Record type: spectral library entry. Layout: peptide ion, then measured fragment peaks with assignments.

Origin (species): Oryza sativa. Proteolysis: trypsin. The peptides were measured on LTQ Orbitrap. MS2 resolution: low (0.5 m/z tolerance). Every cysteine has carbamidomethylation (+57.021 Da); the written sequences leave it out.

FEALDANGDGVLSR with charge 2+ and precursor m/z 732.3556
> 1003.57:1.00 "y10"
> 817.38:0.61 "y8"
> 888.37:0.54 "y9"
> 703.43:0.51 "y7"
> 1187.71:0.37 "y12"
> 714.68:0.37
> 375.34:0.33 "y3"
> 1116.44:0.31 "y11"
> 531.40:0.27 "y5"
> 348.03:0.26 "b3"
> 617.60:0.24
> 277.03:0.23 "b2"
> 616.88:0.22
> 1089.34:0.22 "b11"
> 576.19:0.18 "b5"
> 594.25:0.18 "y12^2+"
> 262.11:0.15 "y2"
> 723.39:0.15 "parent-H2O^2+"
> 647.39:0.14 "b6"
> 461.15:0.14 "b4"
> 646.50:0.13 "y6"
> 1072.31:0.12 "b11-NH3"
> 1202.24:0.12
> 1184.64:0.12 "b12-H2O"
> 933.33:0.11 "b9"
> 585.55:0.10
> 558.13:0.10 "b5-H2O"
> 986.47:0.10 "y10-NH3"
> 744.26:0.09 "b7-NH3"
> 1071.21:0.09
> 800.27:0.07
> 1185.44:0.07
> 249.23:0.07 "a2"
> 1186.98:0.06
> 713.41:0.06
> 433.11:0.06 "a4"
> 1289.46:0.06 "b13"
> 1054.51:0.06
> 629.31:0.05
> 871.21:0.05
> 618.43:0.05
> 1170.41:0.05
> 870.37:0.04 "y9-H2O"
> 1099.02:0.04
> 1232.84:0.04
> 701.36:0.04
> 818.28:0.04
> 530.12:0.04
> 1233.58:0.04
> 716.10:0.04
> 474.35:0.04 "y4"
> 615.40:0.04
> 534.31:0.04
> 985.55:0.04 "y10-H2O"
> 761.04:0.03
> 782.73:0.03
> 650.46:0.03
> 700.03:0.03
> 712.56:0.03
> 891.32:0.03
> 1067.56:0.03
> 801.35:0.03
> 411.12:0.03
> 619.18:0.03
Posterior probability: 99%